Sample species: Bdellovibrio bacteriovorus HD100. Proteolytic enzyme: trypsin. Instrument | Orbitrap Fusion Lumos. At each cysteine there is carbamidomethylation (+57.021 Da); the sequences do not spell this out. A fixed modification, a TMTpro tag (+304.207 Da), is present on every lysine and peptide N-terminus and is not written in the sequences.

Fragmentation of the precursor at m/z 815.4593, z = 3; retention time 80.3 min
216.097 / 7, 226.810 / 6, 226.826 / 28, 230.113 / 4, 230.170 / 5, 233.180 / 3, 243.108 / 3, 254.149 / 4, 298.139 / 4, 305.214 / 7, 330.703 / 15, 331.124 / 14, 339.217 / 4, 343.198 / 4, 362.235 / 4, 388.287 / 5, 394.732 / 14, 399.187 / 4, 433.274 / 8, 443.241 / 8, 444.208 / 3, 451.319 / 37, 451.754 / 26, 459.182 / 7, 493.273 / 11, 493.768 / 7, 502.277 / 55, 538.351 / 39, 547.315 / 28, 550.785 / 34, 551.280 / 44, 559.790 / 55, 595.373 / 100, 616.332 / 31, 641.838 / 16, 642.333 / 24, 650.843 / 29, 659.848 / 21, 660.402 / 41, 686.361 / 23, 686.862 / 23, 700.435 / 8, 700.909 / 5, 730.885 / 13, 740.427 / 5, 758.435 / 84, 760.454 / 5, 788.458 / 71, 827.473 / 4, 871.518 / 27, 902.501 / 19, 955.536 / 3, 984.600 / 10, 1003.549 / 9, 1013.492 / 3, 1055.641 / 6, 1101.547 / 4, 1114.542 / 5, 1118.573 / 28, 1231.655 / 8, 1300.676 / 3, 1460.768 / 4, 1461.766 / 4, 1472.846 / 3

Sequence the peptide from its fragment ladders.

The precursor ion (m/z 815.4593, charge 3+) has a neutral mass of 2443.356 Da.

y fragments, read from the C-terminus, starting with one water and one proton (19.018):
y1 451.319: +432.301 = K(+304.21)
y2 538.351: +87.032 = S
y3 595.373: +57.022 = G
y4 758.435: +163.062 = Y
y5 871.518: +113.083 = L/I
y6 984.600: +113.082 = L/I
y7 1055.641: +71.041 = A
Step from the final y ion to the whole peptide (MH+): 1388.72 = a gap, left open

The b ions, taken from the N-terminus, build up from a proton (1.007):
b1 362.235: +361.228 = G with the terminal +304.21
b2 433.274: +71.039 = A
b3 547.315: +114.041 = N
b4 660.402: +113.087 = L/I
b5 788.458: +128.056 = Q
b6 902.501: +114.043 = N
b7 1003.549: +101.048 = T
b8 1118.573: +115.024 = D
b9 1231.655: +113.082 = L/I
b 1460.768: +229.113 = a gap consistent with Q + T

Across the two ladders, b 1231.655 to the complement of y 1055.641: 158.07 = a gap consistent with A + S, or G + T

Partial sequence: GANLQNTDL<gap 158.07>ALLYGSK. L stands for leucine or isoleucine, which have the same mass.

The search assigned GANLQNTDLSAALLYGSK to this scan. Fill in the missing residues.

SA accounts for the 158.07 gap (calc. 158.069).
The peptide's calculated mass is 2443.357 Da.

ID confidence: very high, 99%
Fragment assignments:
y3 595.373
y4 758.435
b5 788.458
b4 660.402
y2 538.351
y1 451.319
b8 1118.573
b3 547.315
y5 871.518
b6 902.501
internal NTD 331.124
y6 984.600
b7 1003.549
b9 1231.655
b2 433.274
internal NT 216.097
intact tag 305.214
internal QNTD 459.182
y7 1055.641
y4-H2O 740.427
b12 isotope 1461.766
b12 1460.768
internal LSAA 343.198
b1 362.235
internal SAA 230.113
b8-NH3 1101.547
internal QN 243.108
internal NTDL 444.208
b10-H2O 1300.676